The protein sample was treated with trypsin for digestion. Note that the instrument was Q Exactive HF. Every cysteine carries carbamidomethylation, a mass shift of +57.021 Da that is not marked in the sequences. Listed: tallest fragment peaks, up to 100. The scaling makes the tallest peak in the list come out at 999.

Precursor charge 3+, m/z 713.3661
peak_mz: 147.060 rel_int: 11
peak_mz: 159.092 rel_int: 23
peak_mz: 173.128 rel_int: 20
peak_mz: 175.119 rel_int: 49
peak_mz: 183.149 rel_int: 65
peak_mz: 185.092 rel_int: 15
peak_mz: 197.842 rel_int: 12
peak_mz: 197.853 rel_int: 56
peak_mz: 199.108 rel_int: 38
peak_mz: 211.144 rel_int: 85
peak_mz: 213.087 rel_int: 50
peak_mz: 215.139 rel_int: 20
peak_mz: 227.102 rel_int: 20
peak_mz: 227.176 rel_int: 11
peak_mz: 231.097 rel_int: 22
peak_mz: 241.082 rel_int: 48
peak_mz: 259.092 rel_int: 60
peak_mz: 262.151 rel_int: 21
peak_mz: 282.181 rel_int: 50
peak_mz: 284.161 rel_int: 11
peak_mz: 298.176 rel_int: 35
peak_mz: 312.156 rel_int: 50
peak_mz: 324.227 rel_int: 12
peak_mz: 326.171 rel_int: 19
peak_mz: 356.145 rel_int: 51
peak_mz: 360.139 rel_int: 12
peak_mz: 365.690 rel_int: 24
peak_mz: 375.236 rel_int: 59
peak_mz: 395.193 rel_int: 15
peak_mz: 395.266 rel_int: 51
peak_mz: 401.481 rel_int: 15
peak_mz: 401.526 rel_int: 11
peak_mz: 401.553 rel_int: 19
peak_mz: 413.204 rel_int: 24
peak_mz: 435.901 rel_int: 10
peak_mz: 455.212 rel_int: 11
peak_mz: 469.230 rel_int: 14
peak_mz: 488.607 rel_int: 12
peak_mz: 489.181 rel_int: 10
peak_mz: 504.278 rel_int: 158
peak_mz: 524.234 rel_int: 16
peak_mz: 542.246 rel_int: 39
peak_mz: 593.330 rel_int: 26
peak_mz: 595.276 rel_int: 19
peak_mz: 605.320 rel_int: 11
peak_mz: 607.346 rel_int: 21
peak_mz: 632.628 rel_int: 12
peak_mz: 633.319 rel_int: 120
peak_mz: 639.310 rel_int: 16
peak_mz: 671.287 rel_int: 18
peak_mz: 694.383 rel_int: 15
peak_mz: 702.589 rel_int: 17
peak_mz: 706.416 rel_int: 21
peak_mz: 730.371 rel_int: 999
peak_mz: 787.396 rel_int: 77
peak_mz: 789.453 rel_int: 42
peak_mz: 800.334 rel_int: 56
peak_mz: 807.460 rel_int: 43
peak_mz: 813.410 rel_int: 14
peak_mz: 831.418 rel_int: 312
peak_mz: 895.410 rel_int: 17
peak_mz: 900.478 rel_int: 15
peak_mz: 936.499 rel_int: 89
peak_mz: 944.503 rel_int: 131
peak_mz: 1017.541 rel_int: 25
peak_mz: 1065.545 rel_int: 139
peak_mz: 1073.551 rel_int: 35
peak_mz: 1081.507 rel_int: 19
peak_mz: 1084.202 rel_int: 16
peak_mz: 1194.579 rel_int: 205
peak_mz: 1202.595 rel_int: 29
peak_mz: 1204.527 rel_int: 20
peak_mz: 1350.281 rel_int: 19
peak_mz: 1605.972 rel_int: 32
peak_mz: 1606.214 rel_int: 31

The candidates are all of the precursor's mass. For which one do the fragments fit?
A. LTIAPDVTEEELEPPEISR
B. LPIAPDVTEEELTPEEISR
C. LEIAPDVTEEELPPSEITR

Chosen: B (LPIAPDVTEEELTPEEISR). Matched b and y ions: 5 for A, 20 for B and 2 for C.

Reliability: 99%
Interpreted peaks: [(175.119, "y1"), (262.151, "y2"), (375.236, "y3"), (504.278, "y4"), (633.319, "y5"), (730.371, "y6"), (365.690, "y6++"), (831.418, "y7"), (944.503, "y8"), (1073.551, "y9"), (1202.595, "y10"), (211.144, "b2"), (324.227, "b3"), (395.266, "b4"), (607.346, "b6"), (706.416, "b7"), (807.460, "b8"), (936.499, "b9"), (1065.545, "b10"), (1194.579, "b11"), (813.410, "y7-H2O"), (789.453, "b8-H2O"), (183.149, "a2"), (185.092, "internal PD-CO"), (199.108, "internal TP"), (213.087, "internal PD"), (215.139, "internal LT"), (227.102, "internal PE"), (231.097, "internal TE"), (241.082, "internal EE-H2O"), (259.092, "internal EE"), (282.181, "internal PIA"), (312.156, "internal PDV"), (356.145, "internal PEE"), (360.139, "internal TEE"), (413.204, "internal PDVT"), (469.230, "internal PEEI"), (489.181, "internal TEEE"), (542.246, "internal PDVTE"), (593.330, "internal PIAPDV"), (671.287, "internal PDVTEE")]